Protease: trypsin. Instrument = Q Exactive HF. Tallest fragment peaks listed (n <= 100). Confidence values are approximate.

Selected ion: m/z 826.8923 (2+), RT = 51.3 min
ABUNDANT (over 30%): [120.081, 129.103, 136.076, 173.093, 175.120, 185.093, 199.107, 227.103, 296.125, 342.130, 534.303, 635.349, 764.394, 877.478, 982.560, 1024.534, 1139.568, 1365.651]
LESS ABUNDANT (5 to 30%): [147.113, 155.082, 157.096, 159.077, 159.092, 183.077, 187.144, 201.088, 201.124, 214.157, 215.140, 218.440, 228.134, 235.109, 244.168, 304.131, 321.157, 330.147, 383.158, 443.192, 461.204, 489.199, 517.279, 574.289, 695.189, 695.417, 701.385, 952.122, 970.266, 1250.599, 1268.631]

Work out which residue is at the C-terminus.
It is arginine (R).

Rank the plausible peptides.
EASPES[Formyl]FLETPVYR, 90%

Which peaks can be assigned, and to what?
120.081	F immonium
136.076	Y immonium
157.096	int SP-CO
159.077	int AS
173.093	a2
175.120	y1
183.077	b2-H2O
185.093	int SP
199.107	int TP
201.088	b2
227.103	int PE
321.157	y2-NH3
342.130	int PES[Formyl]
489.199	int PES[Formyl]F
517.279	y4-NH3
534.303	y4
635.349	y5
764.394	y6
877.478	y7
1024.534	y8
1139.568	y9
1250.599	y10-H2O
1268.631	y10
1365.651	y11